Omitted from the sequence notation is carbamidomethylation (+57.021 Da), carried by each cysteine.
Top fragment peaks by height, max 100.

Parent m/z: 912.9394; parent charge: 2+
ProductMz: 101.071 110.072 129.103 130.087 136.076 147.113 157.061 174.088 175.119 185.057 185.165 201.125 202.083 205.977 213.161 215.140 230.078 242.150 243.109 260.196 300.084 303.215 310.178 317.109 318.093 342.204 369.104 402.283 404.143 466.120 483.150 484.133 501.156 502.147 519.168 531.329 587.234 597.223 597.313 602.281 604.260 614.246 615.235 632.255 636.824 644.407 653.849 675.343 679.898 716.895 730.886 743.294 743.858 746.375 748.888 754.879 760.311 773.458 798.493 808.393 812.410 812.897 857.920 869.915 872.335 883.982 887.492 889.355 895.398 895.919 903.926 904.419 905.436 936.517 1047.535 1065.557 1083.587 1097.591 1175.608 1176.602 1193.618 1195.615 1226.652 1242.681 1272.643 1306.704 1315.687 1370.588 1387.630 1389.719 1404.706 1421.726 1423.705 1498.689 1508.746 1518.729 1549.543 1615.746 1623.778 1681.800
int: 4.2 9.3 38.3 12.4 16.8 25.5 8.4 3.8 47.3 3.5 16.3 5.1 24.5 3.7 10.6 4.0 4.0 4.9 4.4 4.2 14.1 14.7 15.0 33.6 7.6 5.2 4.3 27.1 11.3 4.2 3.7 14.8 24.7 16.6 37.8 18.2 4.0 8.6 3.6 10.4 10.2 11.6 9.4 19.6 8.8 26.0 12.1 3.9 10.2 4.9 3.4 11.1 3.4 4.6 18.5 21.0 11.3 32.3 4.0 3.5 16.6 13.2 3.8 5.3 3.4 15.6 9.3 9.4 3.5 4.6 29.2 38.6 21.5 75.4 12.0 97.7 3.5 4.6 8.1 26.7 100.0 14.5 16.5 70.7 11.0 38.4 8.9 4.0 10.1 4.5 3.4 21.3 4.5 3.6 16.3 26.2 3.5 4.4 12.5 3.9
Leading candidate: SNDSDLQEYELEVKR
Confidence in the match: 0.99
Modified residues: none
Monoisotopic mass: 1823.8537 Da
Precursor error: +5.8 ppm
Protein: Fibronectin type III domain-containing protein 3B (FNDC3B, Q53EP0)
Residues whose order the peaks leave open: S1-N2
Assigned peaks:
- 175.119: y1
- 303.215: y2
- 402.283: y3
- 531.329: y4
- 644.407: y5
- 773.458: y6
- 936.517: y7
- 1065.557: y8
- 1193.618: y9
- 597.313: y9^2+
- 1306.704: y10
- 653.849: y10^2+
- 1421.726: y11
- 1508.746: y12
- 754.879: y12^2+
- 1623.778: y13
- 812.410: y13^2+
- 202.083: b2
- 317.109: b3
- 404.143: b4
- 519.168: b5
- 632.255: b6
- 760.311: b7
- 889.355: b8
- 1047.535: y8-18
- 1175.608: y9-18
- 1176.602: y9-17
- 1404.706: y11-17
- 746.375: y12-17^2+
- 185.057: b2-17
- 300.084: b3-17
- 501.156: b5-18
- 502.147: b5-17
- 614.246: b6-18
- 615.235: b6-17
- 743.294: b7-17
- 872.335: b8-17
- 174.088: a2
- 604.260: a6
- 903.926: precursor-18^2+
- 904.419: precursor-17^2+
- 230.078: internal-ND
- 242.150: internal-LQ
- 318.093: internal-DSD
- 342.204: internal-LEV
- 101.071: immonium Q
- 136.076: immonium Y

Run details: The sample comes from Homo sapiens. Fragment ions were generated by HCD.